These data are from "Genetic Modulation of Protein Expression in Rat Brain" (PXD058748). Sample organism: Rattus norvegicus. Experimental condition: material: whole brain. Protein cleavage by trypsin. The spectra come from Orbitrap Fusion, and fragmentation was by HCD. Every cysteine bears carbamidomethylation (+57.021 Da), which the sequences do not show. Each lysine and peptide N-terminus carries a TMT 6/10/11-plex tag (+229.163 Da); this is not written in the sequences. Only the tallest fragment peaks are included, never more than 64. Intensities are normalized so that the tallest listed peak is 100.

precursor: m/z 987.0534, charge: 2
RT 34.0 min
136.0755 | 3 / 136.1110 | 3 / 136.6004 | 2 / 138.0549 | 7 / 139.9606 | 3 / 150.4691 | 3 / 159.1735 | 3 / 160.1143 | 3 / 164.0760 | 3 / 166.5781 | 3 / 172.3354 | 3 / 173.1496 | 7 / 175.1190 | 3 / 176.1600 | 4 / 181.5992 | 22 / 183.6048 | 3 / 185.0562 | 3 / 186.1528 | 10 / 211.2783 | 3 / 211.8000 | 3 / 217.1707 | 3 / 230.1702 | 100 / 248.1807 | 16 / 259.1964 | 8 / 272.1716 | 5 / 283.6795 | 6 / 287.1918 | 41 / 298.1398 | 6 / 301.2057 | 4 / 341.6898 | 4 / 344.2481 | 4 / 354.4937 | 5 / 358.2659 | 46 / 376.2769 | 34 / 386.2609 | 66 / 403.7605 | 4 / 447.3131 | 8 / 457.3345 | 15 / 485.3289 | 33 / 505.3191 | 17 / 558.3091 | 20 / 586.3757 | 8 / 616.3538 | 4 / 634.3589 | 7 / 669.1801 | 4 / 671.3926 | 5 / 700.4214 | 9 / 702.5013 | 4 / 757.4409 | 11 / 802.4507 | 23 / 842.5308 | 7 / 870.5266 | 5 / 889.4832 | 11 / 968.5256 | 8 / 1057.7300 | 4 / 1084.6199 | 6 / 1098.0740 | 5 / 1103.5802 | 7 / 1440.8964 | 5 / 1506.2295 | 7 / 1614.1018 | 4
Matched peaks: 376.2769 y1 +K, 505.3191 y2 +E, 634.3589 y3 +E, 802.4507 y5 +PA, 889.4832 y6 +S, 1103.5802 y8 +DV, 287.1918 b1 +G, 386.2609 b2 +V, 485.3289 b3 +V, 586.3757 b4 +T, 700.4214 b5 +N, 757.4409 b6 +G, 870.5266 b7 +L, 1084.6199 b9 +DV, 616.3538 y3-H2O, 968.5256 b8-NH3, 259.1964 a1, 358.2659 a2, 457.3345 a3, 842.5308 a7, 298.1398 internal-PAE, 230.1702 intact tag
Ranked matches:
#1 GVVTNGLDVSPAEEK | 0.99
Modified residues: only the fixed ones | Monoisotopic mass: 1972.0883 Da | Error: +2.0 ppm | Matched intensity: 69% | Bonds covered: 12 of 14 | Observed mass: 1972.092 Da | Order taken from the database: D8-V9, P11-A12